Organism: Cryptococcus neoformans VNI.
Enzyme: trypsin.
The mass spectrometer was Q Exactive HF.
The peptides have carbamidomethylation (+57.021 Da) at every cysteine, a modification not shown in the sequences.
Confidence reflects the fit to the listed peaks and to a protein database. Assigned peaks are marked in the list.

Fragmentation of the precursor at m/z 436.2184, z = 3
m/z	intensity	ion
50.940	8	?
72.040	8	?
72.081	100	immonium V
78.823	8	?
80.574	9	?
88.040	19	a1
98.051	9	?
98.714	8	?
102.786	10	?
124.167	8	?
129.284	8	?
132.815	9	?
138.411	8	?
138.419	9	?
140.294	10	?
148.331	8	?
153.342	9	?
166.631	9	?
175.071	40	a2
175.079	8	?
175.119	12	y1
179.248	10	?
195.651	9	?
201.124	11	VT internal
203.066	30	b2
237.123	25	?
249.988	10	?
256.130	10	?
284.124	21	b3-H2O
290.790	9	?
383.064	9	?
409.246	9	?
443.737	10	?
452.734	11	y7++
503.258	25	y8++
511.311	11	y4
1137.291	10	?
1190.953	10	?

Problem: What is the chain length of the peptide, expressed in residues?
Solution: Its length is 11 residues.

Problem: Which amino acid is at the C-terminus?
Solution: The residue is arginine (R).

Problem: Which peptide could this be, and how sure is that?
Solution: DSVTYTEHAKR
Reliability: 0.99

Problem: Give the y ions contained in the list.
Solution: y1, y4, y7 and y8.